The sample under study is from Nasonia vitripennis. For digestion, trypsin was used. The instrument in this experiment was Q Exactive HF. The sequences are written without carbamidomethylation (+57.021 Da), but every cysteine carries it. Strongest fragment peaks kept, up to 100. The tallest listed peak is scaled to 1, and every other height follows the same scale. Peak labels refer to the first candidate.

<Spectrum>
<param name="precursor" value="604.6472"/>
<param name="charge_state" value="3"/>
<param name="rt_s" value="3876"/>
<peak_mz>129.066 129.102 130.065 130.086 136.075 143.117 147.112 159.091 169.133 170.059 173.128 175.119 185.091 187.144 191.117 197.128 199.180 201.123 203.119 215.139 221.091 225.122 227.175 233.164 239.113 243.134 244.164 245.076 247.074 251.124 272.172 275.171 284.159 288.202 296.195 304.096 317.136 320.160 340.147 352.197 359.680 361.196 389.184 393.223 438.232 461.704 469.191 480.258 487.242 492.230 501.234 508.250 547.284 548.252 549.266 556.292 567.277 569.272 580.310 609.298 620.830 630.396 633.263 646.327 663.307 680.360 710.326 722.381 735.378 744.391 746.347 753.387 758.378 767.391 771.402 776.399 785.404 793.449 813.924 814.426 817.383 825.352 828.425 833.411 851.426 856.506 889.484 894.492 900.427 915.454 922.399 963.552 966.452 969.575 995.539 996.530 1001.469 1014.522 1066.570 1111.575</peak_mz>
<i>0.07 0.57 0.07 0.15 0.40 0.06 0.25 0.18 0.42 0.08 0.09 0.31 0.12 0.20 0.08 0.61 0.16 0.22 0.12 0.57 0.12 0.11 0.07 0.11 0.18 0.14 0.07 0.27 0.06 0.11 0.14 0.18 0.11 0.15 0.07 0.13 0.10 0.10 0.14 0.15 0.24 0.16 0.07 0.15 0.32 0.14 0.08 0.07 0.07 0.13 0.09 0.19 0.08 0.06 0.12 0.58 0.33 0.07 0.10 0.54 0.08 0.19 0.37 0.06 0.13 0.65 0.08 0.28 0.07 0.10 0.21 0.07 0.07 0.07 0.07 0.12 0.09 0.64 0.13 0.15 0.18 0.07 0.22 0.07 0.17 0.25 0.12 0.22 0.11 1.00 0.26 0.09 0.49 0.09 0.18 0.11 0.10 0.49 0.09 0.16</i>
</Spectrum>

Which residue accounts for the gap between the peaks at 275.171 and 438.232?
Measured gap 163.061 versus residue mass 163.063: a match to tyrosine (Y).

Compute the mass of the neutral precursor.
The calculation (m/z − 1.00728) × 3 returns 1810.920 Da.

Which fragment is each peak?
y1: 147.112
y3: 275.171
y4: 438.232
y5: 567.277
y6: 680.360
y7: 793.449
y8: 894.492
y9: 995.539
y10: 1066.570
y14++: 785.404
b5: 633.263
b5++: 317.136
b6: 746.347
b7: 817.383
b15++: 833.411
y1-H2O: 129.102
y1-NH3: 130.086
y2-NH3: 201.123
y5-H2O: 549.266
y14-H2O++: 776.399
b7-CH4SO: 753.387
b8-H2O: 900.427
b9-H2O: 1001.469
b9-H2O++: 501.234
immonium Y: 136.075

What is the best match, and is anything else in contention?
* KNQM[Oxidation]DIATTLLEYGAK: 99%
Probable second peptide in the scan: EIDELTDFAR, charge 2, m/z 604.79; its peaks: y1 175.119, b2 243.134, y3 393.223, y4 508.250, y5 609.298, y6 722.381, y7 851.426, y8 966.452